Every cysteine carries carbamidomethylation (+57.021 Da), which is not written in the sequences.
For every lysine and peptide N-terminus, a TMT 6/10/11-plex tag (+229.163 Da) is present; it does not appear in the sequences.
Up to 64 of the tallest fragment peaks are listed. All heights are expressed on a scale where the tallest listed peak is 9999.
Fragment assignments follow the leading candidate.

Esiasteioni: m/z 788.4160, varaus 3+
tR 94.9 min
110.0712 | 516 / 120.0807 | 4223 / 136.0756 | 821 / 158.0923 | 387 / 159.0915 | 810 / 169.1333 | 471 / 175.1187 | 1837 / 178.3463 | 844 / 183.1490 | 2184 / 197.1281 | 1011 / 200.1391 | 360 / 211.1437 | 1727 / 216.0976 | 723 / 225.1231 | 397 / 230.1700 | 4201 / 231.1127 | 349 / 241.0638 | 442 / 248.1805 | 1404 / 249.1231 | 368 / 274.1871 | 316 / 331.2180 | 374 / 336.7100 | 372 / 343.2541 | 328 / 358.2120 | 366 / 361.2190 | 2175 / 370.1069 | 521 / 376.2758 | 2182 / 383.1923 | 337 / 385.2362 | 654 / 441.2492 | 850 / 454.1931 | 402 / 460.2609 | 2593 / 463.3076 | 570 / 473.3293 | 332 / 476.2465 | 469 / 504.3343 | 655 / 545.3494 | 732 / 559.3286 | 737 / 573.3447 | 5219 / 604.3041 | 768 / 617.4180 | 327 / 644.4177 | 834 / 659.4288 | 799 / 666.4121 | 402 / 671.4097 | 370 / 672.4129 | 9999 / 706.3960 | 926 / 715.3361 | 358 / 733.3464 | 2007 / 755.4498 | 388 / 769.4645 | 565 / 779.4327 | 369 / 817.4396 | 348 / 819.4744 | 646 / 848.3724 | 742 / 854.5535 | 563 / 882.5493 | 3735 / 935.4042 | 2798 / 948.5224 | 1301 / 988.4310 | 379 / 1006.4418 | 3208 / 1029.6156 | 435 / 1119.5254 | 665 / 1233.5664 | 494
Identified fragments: immonium F 120.0807 | y1-NH3 158.0923 | VP-CO internal 169.1333 | y1 175.1187 | PL-CO internal 183.1490 | VP internal 197.1281 | PL internal 211.1437 | TN internal 216.0976 | tag ion 230.1700 | FT-H2O internal 231.1127 | FT internal 249.1231 | y2 274.1871 | b1 331.2180 | PLF internal 358.2120 | y3 361.2190 | b2 460.2609 | y4 476.2465 | a3 545.3494 | b3 573.3447 | y5 604.3041 | a4 644.4177 | b4 672.4129 | y6-H2O 715.3361 | y6 733.3464 | b5 769.4645 | y7 848.3724 | a6 854.5535 | b6 882.5493 | y8 935.4042 | y9-H2O 988.4310 | y9 1006.4418 | b7 1029.6156 | y10 1119.5254 | y11 1233.5664
Ranked matches:
#1 TEIVPLFTNLASDEQDSVR | almost certain
Mods: only the fixed ones
Formula: C100[13C]4H168N25[15N]O36
Share of listed intensity explained: 75%
Bond coverage: 18 of 18
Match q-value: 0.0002
From protein: Serine/threonine-protein phosphatase 2A 65 kDa regulatory subunit A beta isoform (Ppp2r1b, Q7TNP2)
Protein positions: 215-233
Precursor neutral mass: 2362.226 Da

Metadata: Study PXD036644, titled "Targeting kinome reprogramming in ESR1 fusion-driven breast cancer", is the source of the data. The study covers Homo sapiens and Mus musculus. Proteins were cut into peptides with trypsin. The fragmentation method was HCD, and the measurements were made on LTQ Orbitrap.